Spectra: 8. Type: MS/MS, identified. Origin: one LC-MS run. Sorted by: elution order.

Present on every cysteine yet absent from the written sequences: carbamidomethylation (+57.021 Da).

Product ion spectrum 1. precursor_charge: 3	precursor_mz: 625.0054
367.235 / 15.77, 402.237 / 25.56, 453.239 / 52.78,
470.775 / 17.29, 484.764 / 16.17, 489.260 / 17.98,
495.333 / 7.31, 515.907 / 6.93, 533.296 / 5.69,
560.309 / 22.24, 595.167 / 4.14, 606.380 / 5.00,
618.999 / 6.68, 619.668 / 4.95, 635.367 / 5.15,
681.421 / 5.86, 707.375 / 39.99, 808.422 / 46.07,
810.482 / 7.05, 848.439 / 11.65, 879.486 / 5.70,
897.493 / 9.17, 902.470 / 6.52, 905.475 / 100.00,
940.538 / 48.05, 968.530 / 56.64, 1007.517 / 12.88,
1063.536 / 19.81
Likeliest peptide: RPIKWESAPTFASPSAK [99%]
Calculated monoisotopic mass: 1871.9894 Da
Precursor mass error: +2.7 ppm
Neutral mass: 1871.994 Da
Peak labels:
y4: 402.237
y9++: 453.239
b8++: 484.764
y5: 489.260
b4: 495.333
b9++: 533.296
y6: 560.309
prec-H2O+++: 618.999
b5: 681.421
y7: 707.375
y8: 808.422
b7-H2O: 879.486
b7: 897.493
y9: 905.475
a8: 940.538
b8: 968.530
y11: 1063.536

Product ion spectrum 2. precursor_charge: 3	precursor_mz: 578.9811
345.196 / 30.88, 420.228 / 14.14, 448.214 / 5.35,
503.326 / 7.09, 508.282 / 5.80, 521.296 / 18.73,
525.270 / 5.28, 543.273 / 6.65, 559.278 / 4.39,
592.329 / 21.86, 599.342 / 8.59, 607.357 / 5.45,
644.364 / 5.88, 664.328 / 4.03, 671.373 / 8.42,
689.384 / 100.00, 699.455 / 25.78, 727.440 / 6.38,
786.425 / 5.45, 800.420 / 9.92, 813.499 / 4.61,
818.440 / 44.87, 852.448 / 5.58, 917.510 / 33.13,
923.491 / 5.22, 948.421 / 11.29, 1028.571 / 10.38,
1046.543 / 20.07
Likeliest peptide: YGNIKIEVEPATSSVK [90%]
Calculated monoisotopic mass: 1733.9200 Da
Precursor mass error: +0.9 ppm
Source protein: 5-oxoprolinase 1 (OXP1, Q9FIZ7)
Neutral mass: 1733.921 Da
Peak labels:
y7++: 345.196
a4: 420.228
b4: 448.214
y5: 521.296
b5-NH3: 559.278
y6: 592.329
y12++: 644.364
y7-H2O: 671.373
y7: 689.384
y15++: 786.425
b7-H2O: 800.420
b7: 818.440
b8: 917.510
b9: 1046.543

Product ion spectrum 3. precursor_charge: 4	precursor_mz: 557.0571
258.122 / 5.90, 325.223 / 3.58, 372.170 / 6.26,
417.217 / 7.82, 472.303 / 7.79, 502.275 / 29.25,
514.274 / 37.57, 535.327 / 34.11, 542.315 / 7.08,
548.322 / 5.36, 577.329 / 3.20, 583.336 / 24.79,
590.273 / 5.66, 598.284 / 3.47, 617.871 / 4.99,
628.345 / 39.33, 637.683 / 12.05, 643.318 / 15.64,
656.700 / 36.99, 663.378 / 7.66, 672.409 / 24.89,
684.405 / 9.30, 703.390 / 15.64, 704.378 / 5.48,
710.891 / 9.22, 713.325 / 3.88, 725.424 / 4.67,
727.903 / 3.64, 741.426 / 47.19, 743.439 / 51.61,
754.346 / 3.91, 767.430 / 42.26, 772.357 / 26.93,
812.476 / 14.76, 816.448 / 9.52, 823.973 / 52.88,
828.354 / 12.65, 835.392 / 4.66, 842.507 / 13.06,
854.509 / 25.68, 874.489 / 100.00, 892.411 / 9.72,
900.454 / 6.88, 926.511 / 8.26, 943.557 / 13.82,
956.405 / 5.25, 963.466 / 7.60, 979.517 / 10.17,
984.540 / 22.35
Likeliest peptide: SGLGYTIIRPGPLKEEPGGQR [99%]
Calculated monoisotopic mass: 2224.1964 Da
Precursor mass error: +1.3 ppm
Neutral mass: 2224.199 Da
Peak labels:
y4: 417.217
y5: 514.274
y16+++: 583.336
y17+++: 637.683
y6: 643.318
y18+++: 656.700
b13++: 663.378
y13++: 710.891
y7-H2O: 754.346
y14++: 767.430
y7: 772.357
y15++: 823.973
y16++: 874.489
y8: 900.454
y18++: 984.540

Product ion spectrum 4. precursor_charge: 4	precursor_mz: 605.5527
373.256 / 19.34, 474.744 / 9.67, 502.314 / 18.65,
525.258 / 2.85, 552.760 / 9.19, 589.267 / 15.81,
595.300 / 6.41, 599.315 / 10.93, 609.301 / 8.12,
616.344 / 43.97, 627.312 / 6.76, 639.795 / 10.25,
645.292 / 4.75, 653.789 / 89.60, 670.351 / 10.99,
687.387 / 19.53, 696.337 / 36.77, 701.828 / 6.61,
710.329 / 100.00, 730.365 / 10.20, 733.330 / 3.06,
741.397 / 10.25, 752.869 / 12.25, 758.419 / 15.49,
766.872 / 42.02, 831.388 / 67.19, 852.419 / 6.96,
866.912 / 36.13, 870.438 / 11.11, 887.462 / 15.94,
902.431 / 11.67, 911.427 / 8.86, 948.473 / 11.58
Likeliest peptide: SDAGDKISHHEEIIEAANEVVR [90%]
Calculated monoisotopic mass: 2418.1775 Da
Precursor mass error: +1.7 ppm
Neutral mass: 2418.182 Da
Peak labels:
y3: 373.256
b11++: 589.267
y5-NH3: 599.315
y5: 616.344
b12++: 653.789
y6-NH3: 670.351
y6: 687.387
b13++: 710.329
y7-NH3: 741.397
y7: 758.419
b14++: 766.872
b15++: 831.388
b16++: 866.912
y8-NH3: 870.438
y8: 887.462
b17++: 902.431
b9: 911.427

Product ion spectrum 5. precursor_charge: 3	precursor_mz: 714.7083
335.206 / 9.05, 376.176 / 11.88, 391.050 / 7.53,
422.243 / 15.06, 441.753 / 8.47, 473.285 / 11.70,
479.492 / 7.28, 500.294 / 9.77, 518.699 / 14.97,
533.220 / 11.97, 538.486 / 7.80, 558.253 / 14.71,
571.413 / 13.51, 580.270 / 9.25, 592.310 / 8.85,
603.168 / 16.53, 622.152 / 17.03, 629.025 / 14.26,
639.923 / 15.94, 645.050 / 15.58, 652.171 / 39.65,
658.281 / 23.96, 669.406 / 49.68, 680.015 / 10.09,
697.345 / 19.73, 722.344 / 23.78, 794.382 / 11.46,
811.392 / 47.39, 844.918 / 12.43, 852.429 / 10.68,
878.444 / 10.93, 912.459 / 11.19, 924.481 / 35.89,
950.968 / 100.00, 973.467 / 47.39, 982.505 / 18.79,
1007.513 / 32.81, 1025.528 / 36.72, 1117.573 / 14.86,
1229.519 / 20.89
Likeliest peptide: KIFDIEKDQTLNSSTFQK [90%]
Calculated monoisotopic mass: 2141.1004 Da
Precursor mass error: +1.2 ppm
Neutral mass: 2141.103 Da
Peak labels:
y3: 422.243
y5-H2O: 592.310
y6: 697.345
y7-NH3: 794.382
y7: 811.392
b15-NH3++: 852.429
y8: 924.481
y16++: 950.968
y17++: 1007.513
y9: 1025.528
b9: 1117.573

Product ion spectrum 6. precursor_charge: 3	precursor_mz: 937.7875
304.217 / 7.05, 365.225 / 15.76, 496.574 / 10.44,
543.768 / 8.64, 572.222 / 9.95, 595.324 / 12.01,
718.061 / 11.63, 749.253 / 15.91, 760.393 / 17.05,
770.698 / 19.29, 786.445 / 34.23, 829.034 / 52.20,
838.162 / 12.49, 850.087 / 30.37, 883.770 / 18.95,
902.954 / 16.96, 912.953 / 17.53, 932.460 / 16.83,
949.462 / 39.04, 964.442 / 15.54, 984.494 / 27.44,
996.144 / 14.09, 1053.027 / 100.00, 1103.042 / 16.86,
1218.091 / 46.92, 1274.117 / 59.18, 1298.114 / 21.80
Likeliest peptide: YTIDDVHYVADSDRLVPAGETEFAK [90%]
Calculated monoisotopic mass: 2810.3399 Da
Precursor mass error: +0.3 ppm
Neutral mass: 2810.341 Da
Peak labels:
y3: 365.225
y14++: 760.393
y17++: 902.954
y9: 949.462
y18++: 984.494
y19++: 1053.027
y23++: 1274.117

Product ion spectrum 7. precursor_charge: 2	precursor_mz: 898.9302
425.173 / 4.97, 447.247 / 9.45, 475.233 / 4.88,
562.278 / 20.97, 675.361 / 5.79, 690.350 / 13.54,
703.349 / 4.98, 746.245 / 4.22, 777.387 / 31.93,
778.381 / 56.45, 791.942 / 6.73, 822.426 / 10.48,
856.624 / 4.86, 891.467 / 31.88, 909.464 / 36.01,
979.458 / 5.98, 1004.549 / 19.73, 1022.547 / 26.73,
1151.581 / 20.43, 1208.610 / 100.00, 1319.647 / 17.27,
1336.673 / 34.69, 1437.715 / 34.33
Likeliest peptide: GSGSATQGEISFISWNR [99%]
Calculated monoisotopic mass: 1795.8489 Da
Precursor mass error: -1.7 ppm
Neutral mass: 1795.846 Da
Peak labels:
y3: 475.233
y4: 562.278
y5: 675.361
y6: 822.426
y7: 909.464
y8-H2O: 1004.549
y8: 1022.547
y9: 1151.581
y10: 1208.610
y11-NH3: 1319.647
y11: 1336.673
y12: 1437.715

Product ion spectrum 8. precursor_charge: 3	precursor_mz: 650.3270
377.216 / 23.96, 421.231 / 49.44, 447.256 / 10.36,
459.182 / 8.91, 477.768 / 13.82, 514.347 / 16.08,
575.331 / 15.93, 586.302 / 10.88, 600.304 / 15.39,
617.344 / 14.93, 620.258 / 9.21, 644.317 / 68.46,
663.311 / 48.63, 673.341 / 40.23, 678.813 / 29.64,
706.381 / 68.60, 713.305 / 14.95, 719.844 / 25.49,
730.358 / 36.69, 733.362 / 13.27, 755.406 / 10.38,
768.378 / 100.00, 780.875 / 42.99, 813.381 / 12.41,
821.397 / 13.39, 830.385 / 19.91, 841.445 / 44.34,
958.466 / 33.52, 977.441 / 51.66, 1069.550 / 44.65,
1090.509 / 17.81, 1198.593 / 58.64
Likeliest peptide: QFLTNFEDIHEVVTEK [99%]
Calculated monoisotopic mass: 1947.9578 Da
Precursor mass error: +0.7 ppm
Neutral mass: 1947.959 Da
Peak labels:
y7++: 421.231
y8++: 477.768
y5: 575.331
b5-H2O: 586.302
prec-H2O+++: 644.317
y11++: 673.341
b11-H2O++: 678.813
y12++: 730.358
b6-H2O: 733.362
y13++: 780.875
y7: 841.445
b8-H2O: 977.441
y9: 1069.550
b9-H2O: 1090.509
y10: 1198.593

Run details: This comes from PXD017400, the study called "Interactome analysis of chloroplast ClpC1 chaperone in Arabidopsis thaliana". Sample origin: Arabidopsis thaliana. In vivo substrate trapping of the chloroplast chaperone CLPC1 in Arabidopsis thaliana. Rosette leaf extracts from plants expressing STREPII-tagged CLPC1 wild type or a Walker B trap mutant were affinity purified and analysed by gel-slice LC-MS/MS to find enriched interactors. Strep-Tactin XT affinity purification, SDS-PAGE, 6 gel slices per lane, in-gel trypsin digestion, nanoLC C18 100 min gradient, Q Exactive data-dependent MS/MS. The sample: material: rosette leaf, StrepTactin affinity eluate. Proteolysis was carried out with trypsin. The instrument used was Q Exactive.